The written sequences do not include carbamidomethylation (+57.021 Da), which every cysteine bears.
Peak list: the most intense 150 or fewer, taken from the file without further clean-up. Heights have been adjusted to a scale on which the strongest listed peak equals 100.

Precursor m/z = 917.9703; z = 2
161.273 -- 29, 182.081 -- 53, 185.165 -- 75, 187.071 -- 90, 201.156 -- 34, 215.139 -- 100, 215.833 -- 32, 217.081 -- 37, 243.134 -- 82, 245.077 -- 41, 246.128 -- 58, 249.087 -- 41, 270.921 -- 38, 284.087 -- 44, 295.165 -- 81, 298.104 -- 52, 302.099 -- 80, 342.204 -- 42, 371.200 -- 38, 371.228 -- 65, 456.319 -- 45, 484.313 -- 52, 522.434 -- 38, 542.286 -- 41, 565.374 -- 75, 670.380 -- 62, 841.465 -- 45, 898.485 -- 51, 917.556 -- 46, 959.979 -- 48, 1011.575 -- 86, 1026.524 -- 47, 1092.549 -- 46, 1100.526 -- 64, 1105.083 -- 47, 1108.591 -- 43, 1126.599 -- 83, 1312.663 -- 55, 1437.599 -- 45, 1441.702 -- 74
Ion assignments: 215.139 a2+; 187.071 internal EG; 1011.575 b9+; 1126.599 b10+; 243.134 b2+; 295.165 y2+; 302.099 internal DEG; 565.374 b5-H2O+; 1441.702 b13+; 371.228 internal KIE; 1312.663 b12+; 182.081 y1+; 898.485 b8+; 841.465 b7+; 284.087 internal DEG-H2O; 1108.591 b10-H2O+; 342.204 b3+; 245.077 internal DE; 217.081 internal DE-CO
Best candidate: ELVKIEEGIDEGEVLY
Estimated probability: 99%
Mods: none
Elemental formula: C82H131N17O30
Monoisotopic mass: 1833.9248 Da
Precursor mass error: +0.7 ppm
Matched intensity: 56%
Protein: Brix domain-containing protein (lpd-6, O44991)
Location: 315-330
Stretches of unproven order: E1-L2, K4-E7, E11-G12

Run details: Sample species: Caenorhabditis elegans. Experimental condition: strain: syp-4::ha(ie29); gfp::cosa-1(meIs8); genotype: HA-tagged SYP-4, GFP-tagged COSA-1; material: meiotic nuclei from germline; time: young adult (48 hours after L1); medium: peptone-enriched nematode growth medium with E. coli OP50; treatment: bait: anti-HA antibody (SYP-4::HA); extract: anti-HA immunoprecipitation, in-gel digestion. Proteins were cut into peptides with chymotrypsin.